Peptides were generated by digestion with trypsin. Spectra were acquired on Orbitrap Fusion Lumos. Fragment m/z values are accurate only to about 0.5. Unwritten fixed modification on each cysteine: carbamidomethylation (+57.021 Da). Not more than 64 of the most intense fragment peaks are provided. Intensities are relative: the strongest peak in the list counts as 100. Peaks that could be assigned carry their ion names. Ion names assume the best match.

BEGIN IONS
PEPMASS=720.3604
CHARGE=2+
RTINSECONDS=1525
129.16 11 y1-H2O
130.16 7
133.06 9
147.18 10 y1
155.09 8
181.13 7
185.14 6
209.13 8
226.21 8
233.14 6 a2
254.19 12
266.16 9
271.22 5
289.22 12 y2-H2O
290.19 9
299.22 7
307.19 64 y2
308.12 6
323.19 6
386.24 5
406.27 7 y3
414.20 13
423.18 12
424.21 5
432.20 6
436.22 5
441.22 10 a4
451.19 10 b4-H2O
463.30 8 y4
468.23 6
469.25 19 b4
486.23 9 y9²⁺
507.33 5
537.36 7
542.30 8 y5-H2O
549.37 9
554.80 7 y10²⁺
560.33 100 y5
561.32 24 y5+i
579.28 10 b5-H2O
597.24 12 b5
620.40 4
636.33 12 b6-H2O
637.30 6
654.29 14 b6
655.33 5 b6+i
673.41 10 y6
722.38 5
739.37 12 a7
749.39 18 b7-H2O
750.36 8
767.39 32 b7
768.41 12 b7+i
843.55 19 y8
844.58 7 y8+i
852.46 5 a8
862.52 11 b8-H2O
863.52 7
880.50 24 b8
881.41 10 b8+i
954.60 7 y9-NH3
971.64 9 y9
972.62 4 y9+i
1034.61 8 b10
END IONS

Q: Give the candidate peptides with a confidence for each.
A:
1) EMAHQGLLPGVCK - near certain

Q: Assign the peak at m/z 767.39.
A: m/z 767.39 represents b7, namely the first 7 residues (EMAHQGL), charge 1+.

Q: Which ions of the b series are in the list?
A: b4, b5, b6, b7, b8 and b10.

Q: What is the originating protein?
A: Small ribosomal subunit protein uS14c (rps14, Q9GGE2), residues 85 to 97.